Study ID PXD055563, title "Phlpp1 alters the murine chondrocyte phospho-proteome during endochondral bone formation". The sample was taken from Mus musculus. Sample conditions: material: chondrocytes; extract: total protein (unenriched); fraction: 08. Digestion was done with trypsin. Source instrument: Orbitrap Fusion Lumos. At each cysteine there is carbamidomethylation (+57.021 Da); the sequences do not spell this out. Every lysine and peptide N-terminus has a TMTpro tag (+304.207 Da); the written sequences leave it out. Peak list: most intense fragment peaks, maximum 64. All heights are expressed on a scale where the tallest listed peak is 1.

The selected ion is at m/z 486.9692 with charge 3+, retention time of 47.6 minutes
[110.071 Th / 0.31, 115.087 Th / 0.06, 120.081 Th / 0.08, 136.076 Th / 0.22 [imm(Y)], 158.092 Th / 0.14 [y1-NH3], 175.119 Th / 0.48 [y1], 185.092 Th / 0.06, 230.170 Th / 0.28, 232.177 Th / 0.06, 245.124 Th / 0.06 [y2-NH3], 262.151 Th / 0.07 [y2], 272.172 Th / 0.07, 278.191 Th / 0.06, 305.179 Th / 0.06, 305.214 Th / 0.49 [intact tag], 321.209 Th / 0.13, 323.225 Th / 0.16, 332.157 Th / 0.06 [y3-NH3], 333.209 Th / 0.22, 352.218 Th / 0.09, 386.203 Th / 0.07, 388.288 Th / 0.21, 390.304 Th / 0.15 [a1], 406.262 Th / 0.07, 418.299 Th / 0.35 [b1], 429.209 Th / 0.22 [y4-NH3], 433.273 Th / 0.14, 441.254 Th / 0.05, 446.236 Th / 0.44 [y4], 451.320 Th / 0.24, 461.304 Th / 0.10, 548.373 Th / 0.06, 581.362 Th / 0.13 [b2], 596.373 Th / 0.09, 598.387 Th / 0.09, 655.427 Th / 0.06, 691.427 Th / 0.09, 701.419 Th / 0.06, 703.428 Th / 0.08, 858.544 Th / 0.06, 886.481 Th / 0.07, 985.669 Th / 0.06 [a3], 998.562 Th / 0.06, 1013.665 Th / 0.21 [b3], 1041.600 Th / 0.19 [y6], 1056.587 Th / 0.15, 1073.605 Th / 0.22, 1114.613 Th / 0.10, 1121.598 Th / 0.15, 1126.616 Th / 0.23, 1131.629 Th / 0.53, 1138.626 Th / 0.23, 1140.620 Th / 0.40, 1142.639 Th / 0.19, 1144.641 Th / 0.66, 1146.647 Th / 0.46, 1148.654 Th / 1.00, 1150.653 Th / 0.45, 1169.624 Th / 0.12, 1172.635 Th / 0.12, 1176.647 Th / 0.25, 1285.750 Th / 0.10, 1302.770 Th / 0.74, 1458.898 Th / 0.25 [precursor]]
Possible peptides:
  IYKPSSR - 98%
Modifications: only the fixed ones
Theoretical neutral mass: 1457.8851 Da
Precursor error: +0.4 ppm
Bonds covered: 5 of 6
Organism: Mus musculus
Precursor neutral mass: 1457.886 Da